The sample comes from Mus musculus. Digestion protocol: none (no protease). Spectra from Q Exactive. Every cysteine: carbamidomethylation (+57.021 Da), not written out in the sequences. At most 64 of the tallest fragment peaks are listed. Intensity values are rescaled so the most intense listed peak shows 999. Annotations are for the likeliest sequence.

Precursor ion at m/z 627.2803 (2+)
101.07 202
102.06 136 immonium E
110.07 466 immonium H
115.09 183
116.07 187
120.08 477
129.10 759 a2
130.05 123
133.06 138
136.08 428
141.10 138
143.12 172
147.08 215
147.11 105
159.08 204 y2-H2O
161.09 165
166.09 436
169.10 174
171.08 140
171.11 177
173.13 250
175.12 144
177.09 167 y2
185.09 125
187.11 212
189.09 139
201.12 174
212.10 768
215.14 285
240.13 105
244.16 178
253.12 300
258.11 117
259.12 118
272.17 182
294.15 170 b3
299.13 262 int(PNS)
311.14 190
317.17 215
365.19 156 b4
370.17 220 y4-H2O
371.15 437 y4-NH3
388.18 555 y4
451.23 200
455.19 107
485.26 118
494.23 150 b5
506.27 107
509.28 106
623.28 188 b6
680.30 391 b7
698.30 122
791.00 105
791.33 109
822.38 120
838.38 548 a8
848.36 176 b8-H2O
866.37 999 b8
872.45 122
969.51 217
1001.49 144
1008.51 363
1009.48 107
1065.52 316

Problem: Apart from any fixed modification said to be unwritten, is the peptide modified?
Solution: The answer is no.

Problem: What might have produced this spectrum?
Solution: GVHAEEGWPNSA
Estimated confidence: confident, 99%

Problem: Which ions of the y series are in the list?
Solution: y2 and y4.

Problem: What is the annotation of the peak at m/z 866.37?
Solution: The ion observed at m/z 866.37 is b8. It represents the first 8 residues (GVHAEEGW), charge 1+.